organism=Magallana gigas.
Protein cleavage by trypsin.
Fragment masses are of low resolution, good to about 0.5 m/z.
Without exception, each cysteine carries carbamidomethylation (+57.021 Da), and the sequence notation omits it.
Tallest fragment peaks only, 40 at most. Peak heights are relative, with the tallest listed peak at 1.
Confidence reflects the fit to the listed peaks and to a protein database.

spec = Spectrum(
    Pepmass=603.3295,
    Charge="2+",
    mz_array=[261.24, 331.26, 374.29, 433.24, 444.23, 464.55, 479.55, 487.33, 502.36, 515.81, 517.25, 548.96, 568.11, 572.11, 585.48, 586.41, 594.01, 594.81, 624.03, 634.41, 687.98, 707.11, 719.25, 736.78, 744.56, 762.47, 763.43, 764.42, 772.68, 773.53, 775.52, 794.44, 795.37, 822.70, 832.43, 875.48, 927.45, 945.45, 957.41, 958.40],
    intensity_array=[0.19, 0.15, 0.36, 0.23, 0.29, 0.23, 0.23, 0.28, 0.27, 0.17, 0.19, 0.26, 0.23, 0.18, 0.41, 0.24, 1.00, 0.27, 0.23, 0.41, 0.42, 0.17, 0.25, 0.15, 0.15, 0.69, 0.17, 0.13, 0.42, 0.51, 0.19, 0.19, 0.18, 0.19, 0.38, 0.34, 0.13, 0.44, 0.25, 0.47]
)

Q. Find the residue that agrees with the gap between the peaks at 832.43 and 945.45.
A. The distance between the peaks is 113.02, which fits the residue mass of leucine or isoleucine (L/I), 113.08.

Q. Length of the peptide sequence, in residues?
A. 10 amino acid residues.

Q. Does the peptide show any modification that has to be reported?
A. None to report.

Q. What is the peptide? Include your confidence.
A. DSQIQFLINK
Chance of being right: 99%

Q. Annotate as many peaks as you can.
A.
261.24	y2
331.26	b3
374.29	y3
444.23	b4
487.33	y4
502.36	y8^2+
594.01	precursor-18^2+
634.41	y5
719.25	b6
762.47	y6
763.43	y6 isotope
832.43	b7
875.48	y7
927.45	b8-18
945.45	b8

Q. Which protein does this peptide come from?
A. Letm1 RBD domain-containing protein (A0A8W8KXU2), residues 259 to 268 (shared; other genes: 2).

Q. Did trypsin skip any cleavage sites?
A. There are none.